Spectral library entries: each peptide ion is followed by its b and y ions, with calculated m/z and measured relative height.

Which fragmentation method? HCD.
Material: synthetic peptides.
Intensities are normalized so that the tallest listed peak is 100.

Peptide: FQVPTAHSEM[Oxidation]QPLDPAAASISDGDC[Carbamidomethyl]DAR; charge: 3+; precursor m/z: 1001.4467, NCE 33
175.119 | 7% "y1"
246.156 | 46% "y2"
276.134 | 100% "b2"
361.183 | 2% "y3"
375.203 | 19% "b3"
521.214 | 24% "y4"
572.758 | 1% "b10++"
636.241 | 2% "y5"
636.788 | 5% "b11++"
644.340 | 2% "b6"
685.314 | 2% "b12++"
693.262 | 50% "y6"
703.304 | 6% "y14++"
781.399 | 7% "b7"
799.369 | 2% "b14++"
808.289 | 13% "y7"
868.431 | 4% "b8"
895.321 | 48% "y8"
1008.405 | 15% "y9"
1095.437 | 32% "y10"
1144.509 | 7% "b10"
1166.474 | 27% "y11"
1237.511 | 17% "y12"
1272.568 | 16% "b11"
1308.548 | 6% "y13"
1314.569 | 1% "y25++"
1405.601 | 43% "y14"
1482.705 | 3% "b13"
1520.628 | 7% "y15"
1597.732 | 8% "b14"
1730.765 | 2% "y17"

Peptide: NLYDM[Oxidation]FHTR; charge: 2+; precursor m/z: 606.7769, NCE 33
175.119 | 20% "y1"
228.134 | 47% "b2"
276.167 | 32% "y2"
354.168 | 9% "y5++"
391.198 | 15% "b3"
411.682 | 8% "y6++"
413.226 | 29% "y3"
493.213 | 30% "y7++"
506.225 | 4% "b4"
549.755 | 9% "y8++"
560.294 | 27% "y4"
653.260 | 2% "b5"
707.329 | 29% "y5"
822.356 | 67% "y6"
985.420 | 100% "y7"
1098.504 | 2% "y8"

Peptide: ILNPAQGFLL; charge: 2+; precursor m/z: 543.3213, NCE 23
132.102 | 62% "y1"
227.175 | 21% "b2"
245.186 | 65% "y2"
341.218 | 26% "b3"
637.367 | 23% "b6"
694.388 | 24% "b7"
745.424 | 33% "y7"
841.457 | 100% "b8"
954.541 | 45% "b9"

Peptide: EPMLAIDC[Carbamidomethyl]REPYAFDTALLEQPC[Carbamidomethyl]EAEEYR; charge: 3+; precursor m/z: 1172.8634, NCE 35
175.119 | 25% "y1"
227.103 | 6% "b2"
338.182 | 44% "y2"
358.143 | 4% "b3"
467.225 | 15% "y3"
471.227 | 6% "b4"
527.219 | 6% "y8++"
542.264 | 7% "b5"
596.267 | 10% "y4"
667.305 | 26% "y5"
738.336 | 2% "b12++"
796.347 | 11% "y6"
956.378 | 14% "y7"
1053.431 | 100% "y8"
1086.507 | 5% "b9"
1181.489 | 21% "y9"
1215.550 | 4% "b10"
1310.532 | 32% "y10"
1423.616 | 22% "y11"
1475.666 | 2% "b12"
1536.700 | 9% "y12"
1546.703 | 3% "b13"
1607.737 | 3% "y13"
1708.785 | 4% "y14"

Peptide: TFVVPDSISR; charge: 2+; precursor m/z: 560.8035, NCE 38
175.119 | 25% "y1"
249.123 | 100% "b2"
262.151 | 3% "y2"
337.677 | 9% "y6++"
348.192 | 31% "b3"
462.267 | 42% "y4"
577.294 | 7% "y5"
674.347 | 92% "y6"
773.415 | 28% "y7"
872.484 | 31% "y8"

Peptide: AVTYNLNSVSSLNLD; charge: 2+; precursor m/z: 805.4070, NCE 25
134.045 | 10% "y1"
171.113 | 34% "b2"
247.129 | 100% "y2"
272.160 | 34% "b3"
361.172 | 44% "y3"
648.320 | 47% "y6"
662.351 | 33% "b6"
863.426 | 20% "b8"
962.494 | 19% "b9"
1049.526 | 19% "b10"
1363.685 | 31% "b13"

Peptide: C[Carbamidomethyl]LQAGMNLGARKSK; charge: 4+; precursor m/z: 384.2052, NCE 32
147.113 | 79% "y1"
197.131 | 11% "y5+++"
216.138 | 6% "y6+++"
234.145 | 19% "y2"
274.122 | 40% "b2"
323.703 | 38% "y6++"
380.245 | 45% "y7++"
402.181 | 100% "b3"
437.267 | 57% "y8++"
463.236 | 12% "b13+++"
473.218 | 16% "b4"
502.787 | 16% "y9++"
530.239 | 22% "b5"
531.298 | 11% "y10++"
589.378 | 14% "y5"
646.399 | 91% "y6"
759.484 | 17% "y7"
873.526 | 7% "y8"

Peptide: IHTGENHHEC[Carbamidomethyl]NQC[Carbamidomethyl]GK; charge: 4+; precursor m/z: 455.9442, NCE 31
147.113 | 11% "y1"
204.134 | 54% "y2"
251.150 | 100% "b2"
364.165 | 92% "y3"
443.851 | 14% "b11+++"
492.223 | 25% "y4"
516.703 | 10% "y8++"
524.209 | 46% "y13+++"
558.888 | 14% "b14+++"
569.895 | 87% "y14+++"
606.266 | 14% "y5"
608.252 | 9% "b10++"
665.273 | 14% "b11++"
735.286 | 39% "y12++"
785.810 | 13% "y13++"
789.364 | 11% "b7"

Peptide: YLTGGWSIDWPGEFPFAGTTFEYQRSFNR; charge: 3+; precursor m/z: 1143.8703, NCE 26
175.119 | 6% "y1"
277.155 | 7% "b2"
378.202 | 4% "b3"
492.245 | 4% "b5"
678.325 | 7% "b6"
753.360 | 8% "y12++"
765.357 | 4% "b7"
788.879 | 4% "y13++"
910.939 | 21% "y15++"
984.474 | 14% "y16++"
993.468 | 8% "b9"
1077.506 | 10% "y18++"
1126.032 | 100% "y19++"
1179.547 | 5% "b10"
1219.072 | 45% "y20++"
1276.585 | 39% "y21++"
1276.600 | 39% "b11"
1333.127 | 18% "y22++"
1333.621 | 21% "b12"
1376.643 | 30% "y23++"
1498.194 | 5% "y25++"
1526.704 | 6% "y26++"
1577.228 | 11% "y27++"

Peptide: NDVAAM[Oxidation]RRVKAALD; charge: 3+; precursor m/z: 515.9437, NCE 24
134.045 | 56% "y1"
230.077 | 64% "b2"
247.129 | 27% "y2"
329.146 | 22% "b3"
579.314 | 7% "b10++"
609.343 | 48% "y11++"
614.833 | 15% "b11++"
650.351 | 100% "b12++"
658.877 | 51% "y12++"
706.893 | 91% "b13++"
716.390 | 29% "y13++"

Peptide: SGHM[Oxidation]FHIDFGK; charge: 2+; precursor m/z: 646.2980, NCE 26
147.113 | 11% "y1"
204.134 | 26% "y2"
282.120 | 28% "b3"
351.203 | 60% "y3"
429.155 | 15% "b4"
466.230 | 28% "y4"
471.200 | 14% "b8++"
505.742 | 3% "y8++"
544.735 | 5% "b9++"
573.245 | 7% "b10++"
574.271 | 100% "y9++"
576.224 | 10% "b5"
579.314 | 16% "y5"
602.782 | 12% "y10++"
713.282 | 14% "b6"
716.373 | 18% "y6"
826.366 | 16% "b7"
863.441 | 30% "y7"
941.393 | 41% "b8"
1010.476 | 24% "y8"
1088.462 | 9% "b9"
1145.483 | 8% "b10"

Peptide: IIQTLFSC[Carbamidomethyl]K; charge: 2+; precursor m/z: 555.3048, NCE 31
147.113 | 24% "y1"
227.175 | 42% "b2"
307.143 | 25% "y2"
327.668 | 3% "y5++"
355.234 | 14% "b3"
394.175 | 50% "y3"
442.221 | 4% "y7++"
456.282 | 5% "b4"
498.763 | 3% "y8++"
541.244 | 57% "y4"
654.328 | 34% "y5"
755.376 | 84% "y6"
883.434 | 100% "y7"
996.518 | 24% "y8"

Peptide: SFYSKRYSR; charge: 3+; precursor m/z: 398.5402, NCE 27
175.119 | 1% "y1"
235.108 | 4% "b2"
262.151 | 1% "y2"
291.161 | 1% "y4++"
355.209 | 1% "y5++"
385.203 | 1% "b6++"
398.725 | 17% "y6++"
425.214 | 1% "y3"
480.257 | 100% "y7++"
553.791 | 14% "y8++"

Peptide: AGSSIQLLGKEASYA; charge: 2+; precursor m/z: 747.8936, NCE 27
129.066 | 6% "b2"
216.098 | 9% "b3"
253.118 | 74% "y2"
303.130 | 33% "b4"
340.150 | 17% "y3"
411.187 | 3% "y4"
416.214 | 29% "b5"
540.230 | 2% "y5"
542.803 | 8% "b11++"
544.273 | 22% "b6"
578.322 | 9% "b12++"
621.838 | 15% "b13++"
640.348 | 7% "y12++"
657.357 | 34% "b7"
668.325 | 15% "y6"
703.370 | 10% "b14++"
712.375 | 3% "y14++"
725.346 | 100% "y7"
770.441 | 27% "b8"
827.462 | 13% "b9"
838.430 | 64% "y8"
951.515 | 49% "y9"
955.557 | 4% "b10"
1079.573 | 45% "y10"
1084.600 | 10% "b11"
1155.637 | 26% "b12"
1192.657 | 14% "y11"
1242.669 | 40% "b13"